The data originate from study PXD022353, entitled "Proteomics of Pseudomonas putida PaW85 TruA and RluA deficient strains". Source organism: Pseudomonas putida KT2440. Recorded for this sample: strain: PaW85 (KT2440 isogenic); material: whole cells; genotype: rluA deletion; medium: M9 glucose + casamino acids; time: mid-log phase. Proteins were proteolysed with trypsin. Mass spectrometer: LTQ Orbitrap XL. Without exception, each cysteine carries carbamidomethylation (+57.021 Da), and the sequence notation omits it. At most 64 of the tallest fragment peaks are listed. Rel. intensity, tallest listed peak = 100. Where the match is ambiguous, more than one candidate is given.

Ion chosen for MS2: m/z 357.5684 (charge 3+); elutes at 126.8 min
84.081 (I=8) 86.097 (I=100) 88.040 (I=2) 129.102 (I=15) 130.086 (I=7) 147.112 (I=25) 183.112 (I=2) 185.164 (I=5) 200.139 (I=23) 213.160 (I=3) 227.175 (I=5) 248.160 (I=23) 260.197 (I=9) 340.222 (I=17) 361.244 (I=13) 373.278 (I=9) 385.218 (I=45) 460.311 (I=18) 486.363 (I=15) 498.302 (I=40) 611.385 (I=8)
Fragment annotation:
147.11,y1
248.16,y2
361.24,y3
460.31,y4
385.22,b3
498.30,b4
611.39,b5
129.10,y1-H2O
130.09,y1-NH3
185.16,internal-IV-CO
213.16,internal-IV
227.18,internal-II
84.08,imm. K-NH3
86.10,imm. L/I
88.04,imm. D
Interpretation: RIDIIVLTK (0.99)
Elemental formula: C49H91N13O13; Mass error: -2.4 ppm; Explained intensity: 81%; Bond coverage: 6 of 8; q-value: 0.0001; From protein: Flagellar motor rotation protein (motB, Q88DC3); Residues: 265-273; Neutral mass: 1069.683 Da; Order taken from the database: R1-D3